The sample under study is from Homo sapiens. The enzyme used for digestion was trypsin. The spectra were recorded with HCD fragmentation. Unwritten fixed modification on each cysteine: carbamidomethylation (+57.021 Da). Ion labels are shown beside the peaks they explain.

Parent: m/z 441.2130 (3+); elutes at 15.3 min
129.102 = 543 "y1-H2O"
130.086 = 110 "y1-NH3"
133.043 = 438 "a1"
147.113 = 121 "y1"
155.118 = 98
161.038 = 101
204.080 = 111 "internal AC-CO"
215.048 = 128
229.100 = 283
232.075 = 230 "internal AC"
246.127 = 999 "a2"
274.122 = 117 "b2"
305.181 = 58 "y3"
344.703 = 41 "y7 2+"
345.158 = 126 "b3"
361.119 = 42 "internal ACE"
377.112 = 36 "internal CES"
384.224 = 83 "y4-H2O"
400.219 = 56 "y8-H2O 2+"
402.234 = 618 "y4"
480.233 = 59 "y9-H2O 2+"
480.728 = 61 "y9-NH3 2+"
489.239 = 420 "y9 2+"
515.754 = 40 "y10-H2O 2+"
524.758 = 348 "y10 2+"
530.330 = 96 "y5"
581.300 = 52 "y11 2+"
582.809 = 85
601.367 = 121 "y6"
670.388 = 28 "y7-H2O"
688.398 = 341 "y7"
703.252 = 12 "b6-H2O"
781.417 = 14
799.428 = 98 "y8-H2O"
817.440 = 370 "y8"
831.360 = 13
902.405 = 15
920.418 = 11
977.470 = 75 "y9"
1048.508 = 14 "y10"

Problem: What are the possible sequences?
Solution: CLACESAKPGTK, 0.99